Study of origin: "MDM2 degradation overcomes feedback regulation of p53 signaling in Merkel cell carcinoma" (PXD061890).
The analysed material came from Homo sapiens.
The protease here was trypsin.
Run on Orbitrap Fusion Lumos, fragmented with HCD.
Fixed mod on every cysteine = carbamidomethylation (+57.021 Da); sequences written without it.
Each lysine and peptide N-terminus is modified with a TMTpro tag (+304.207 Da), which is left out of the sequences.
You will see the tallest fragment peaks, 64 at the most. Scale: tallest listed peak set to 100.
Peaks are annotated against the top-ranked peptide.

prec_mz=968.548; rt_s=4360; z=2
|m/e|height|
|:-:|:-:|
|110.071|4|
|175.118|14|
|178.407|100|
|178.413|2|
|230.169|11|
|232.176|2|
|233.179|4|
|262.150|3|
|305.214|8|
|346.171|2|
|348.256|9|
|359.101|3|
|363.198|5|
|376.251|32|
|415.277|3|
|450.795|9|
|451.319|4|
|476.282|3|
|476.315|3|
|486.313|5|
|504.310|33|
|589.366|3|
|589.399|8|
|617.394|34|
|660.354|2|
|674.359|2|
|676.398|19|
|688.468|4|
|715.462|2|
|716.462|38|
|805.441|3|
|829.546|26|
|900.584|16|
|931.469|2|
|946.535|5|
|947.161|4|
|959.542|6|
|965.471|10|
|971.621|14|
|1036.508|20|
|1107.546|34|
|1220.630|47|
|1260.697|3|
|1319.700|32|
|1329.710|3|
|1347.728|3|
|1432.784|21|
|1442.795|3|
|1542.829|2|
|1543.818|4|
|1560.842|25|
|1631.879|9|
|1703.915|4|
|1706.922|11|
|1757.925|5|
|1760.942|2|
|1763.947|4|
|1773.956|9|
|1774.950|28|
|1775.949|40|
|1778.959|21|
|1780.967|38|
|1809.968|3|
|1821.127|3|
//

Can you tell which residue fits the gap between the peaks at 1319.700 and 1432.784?
Here the gap is 113.084, a match for leucine or isoleucine (L/I) with its residue mass of 113.084.

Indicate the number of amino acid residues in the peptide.
15 amino acid residues.

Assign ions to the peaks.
{"y1 +R": 175.118, "y2 +S": 262.150, "y3 +T": 363.198, "y4 +L": 476.282, "y5 +L": 589.366, "y6 +S": 676.398, "y7 +E": 805.441, "y8 +C": 965.471, "y9 +A": 1036.508, "y10 +A": 1107.546, "y11 +L": 1220.630, "y12 +V": 1319.700, "y12++": 660.354, "y13 +L": 1432.784, "y14 +Q": 1560.842, "b1 +A": 376.251, "b2 +Q": 504.310, "b3 +L": 617.394, "b4 +V": 716.462, "b5 +L": 829.546, "b6 +A": 900.584, "b7 +A": 971.621, "b9 +CE": 1260.697, "b10 +S": 1347.728, "y3-NH3": 346.171, "y14-H2O": 1542.829, "y14-NH3": 1543.818, "b10-H2O": 1329.710, "b11-H2O": 1442.795, "a1": 348.256, "a2": 476.315, "a3": 589.399, "a4": 688.468, "precursor-H2O++": 959.542, "whole tag": 305.214}

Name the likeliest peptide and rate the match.
1. AQLVLAACESLLTSR: confident, 99%